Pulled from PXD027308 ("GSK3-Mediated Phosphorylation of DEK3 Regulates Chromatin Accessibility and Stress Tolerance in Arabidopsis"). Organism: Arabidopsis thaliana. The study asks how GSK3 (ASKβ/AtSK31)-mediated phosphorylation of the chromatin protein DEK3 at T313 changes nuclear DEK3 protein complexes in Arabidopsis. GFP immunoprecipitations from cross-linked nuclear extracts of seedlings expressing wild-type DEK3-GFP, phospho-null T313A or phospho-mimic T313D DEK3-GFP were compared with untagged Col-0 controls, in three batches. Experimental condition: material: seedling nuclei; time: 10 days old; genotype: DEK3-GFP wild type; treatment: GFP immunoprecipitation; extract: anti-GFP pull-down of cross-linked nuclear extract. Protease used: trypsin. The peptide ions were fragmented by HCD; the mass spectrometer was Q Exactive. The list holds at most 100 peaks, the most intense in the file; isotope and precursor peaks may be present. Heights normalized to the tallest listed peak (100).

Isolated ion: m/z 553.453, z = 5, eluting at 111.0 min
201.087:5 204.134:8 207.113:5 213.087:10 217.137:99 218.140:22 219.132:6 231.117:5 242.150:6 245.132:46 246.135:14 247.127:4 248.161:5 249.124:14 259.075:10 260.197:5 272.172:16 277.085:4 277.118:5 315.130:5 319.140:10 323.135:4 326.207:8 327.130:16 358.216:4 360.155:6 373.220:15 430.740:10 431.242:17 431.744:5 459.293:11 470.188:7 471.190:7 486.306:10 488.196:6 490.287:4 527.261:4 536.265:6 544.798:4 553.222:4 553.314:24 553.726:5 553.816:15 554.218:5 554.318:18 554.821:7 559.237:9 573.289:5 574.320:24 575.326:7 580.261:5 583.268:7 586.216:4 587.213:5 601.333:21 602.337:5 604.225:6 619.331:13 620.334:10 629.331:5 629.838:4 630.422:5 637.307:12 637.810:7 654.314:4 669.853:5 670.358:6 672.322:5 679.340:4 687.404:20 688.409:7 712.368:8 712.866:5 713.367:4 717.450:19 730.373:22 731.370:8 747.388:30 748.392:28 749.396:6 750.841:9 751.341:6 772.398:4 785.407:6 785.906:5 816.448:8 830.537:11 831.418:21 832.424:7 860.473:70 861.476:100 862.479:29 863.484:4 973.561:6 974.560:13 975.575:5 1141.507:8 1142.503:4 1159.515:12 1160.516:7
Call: ETQELAKDEDMAEPDNMEIDAQIK (confidence 0.90)
Modified residues: none; Bonds covered: 9 of 23; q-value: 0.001; Precursor neutral mass: 2762.229 Da
Peak identities: {"260.20": "y2", "459.29": "y4", "574.32": "y5", "687.40": "y6", "816.45": "y7", "637.31": "y11^2+", "488.20": "b4", "672.32": "b6", "1159.52": "b10", "580.26": "b10^2+", "213.09": "b2-18", "470.19": "b4-18", "583.27": "b5-18", "654.31": "b6-18", "1141.51": "b10-18", "575.33": "y5 M+1", "637.81": "y11^2+ M+1", "688.41": "y6 M+1", "1142.50": "b10-18 M+1", "1160.52": "b10 M+1"}